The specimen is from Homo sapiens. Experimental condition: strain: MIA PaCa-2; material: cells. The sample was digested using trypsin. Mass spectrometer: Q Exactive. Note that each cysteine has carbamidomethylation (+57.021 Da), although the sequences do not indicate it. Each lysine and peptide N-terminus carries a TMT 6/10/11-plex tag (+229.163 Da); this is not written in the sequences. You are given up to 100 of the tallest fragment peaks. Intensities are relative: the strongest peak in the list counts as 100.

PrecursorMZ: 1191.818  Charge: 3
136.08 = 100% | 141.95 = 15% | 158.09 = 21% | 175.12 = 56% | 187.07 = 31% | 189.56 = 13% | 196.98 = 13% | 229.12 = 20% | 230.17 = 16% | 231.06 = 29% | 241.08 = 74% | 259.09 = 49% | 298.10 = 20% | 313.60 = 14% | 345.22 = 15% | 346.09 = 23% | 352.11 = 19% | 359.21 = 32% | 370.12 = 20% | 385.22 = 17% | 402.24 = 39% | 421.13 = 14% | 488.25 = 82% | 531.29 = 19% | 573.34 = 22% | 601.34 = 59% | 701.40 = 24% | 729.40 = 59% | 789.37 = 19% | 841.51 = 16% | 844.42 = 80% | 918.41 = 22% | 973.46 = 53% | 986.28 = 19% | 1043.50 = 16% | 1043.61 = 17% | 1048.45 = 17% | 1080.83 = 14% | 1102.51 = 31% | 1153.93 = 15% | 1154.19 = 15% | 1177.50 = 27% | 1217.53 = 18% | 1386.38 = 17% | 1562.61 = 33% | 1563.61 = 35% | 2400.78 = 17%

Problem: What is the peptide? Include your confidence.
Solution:
1. EEIQDEEDDDDYVEEGEEEEEEEEGGLR [0.99]

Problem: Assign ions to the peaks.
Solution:
175.12: y(1)
345.22: y(3)
402.24: y(4)
531.29: y(5)
789.37: y(7)
918.41: y(8)
359.21: b(1)
488.25: b(2)
601.34: b(3)
729.40: b(4)
844.42: b(5)
973.46: b(6)
1102.51: b(7)
1217.53: b(8)
1562.61: b(11)
158.09: y(1)-NH3
385.22: y(4)-NH3
573.34: a(3)
701.40: a(4)
187.07: int(EG)
229.12: int(VE)
231.06: int(DD)
241.08: int(EE-H2O)
259.09: int(EE)
346.09: int(DDD)
136.08: immonium Y
230.17: tag ion
1563.61: b(11) 13C